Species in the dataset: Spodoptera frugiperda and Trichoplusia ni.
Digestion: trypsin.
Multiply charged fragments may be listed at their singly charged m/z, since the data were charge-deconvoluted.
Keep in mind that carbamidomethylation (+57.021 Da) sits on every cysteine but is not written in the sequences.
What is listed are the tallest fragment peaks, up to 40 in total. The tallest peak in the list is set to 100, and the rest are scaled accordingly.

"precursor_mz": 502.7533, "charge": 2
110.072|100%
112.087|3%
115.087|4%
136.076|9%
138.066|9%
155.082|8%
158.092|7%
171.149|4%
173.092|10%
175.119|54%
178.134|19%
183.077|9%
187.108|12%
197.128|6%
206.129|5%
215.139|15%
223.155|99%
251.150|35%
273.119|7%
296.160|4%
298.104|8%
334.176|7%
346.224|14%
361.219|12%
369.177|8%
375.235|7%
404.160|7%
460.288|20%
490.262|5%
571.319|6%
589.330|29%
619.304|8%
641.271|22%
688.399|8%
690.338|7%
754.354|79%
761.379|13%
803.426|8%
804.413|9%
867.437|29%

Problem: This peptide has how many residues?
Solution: Its length is 8 residues.

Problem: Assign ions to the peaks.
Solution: 175.119 -> y1+ +R, 641.271 -> y5+, 754.354 -> y6+ +I, 867.437 -> y7+ +I, 251.150 -> b2+ +HI, 158.092 -> y1-NH3+, 273.119 -> y2-NH3+, 404.160 -> y3-NH3+, 346.224 -> b3-H2O+, 223.155 -> a2+, 334.176 -> int IGY, 110.072 -> imm. H, 112.087 -> imm. R-NH3, 136.076 -> imm. Y

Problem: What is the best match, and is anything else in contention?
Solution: HIIGYMDR (0.99)

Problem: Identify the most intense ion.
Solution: m/z 110.072 = imm. H; the immonium ion of histidine.

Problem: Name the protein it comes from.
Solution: SFRICE_010556 (SFRICE_010556, A0A2H1VKI1, Spodoptera frugiperda), residues 164 to 171 (other genes whose proteins hold it: 2).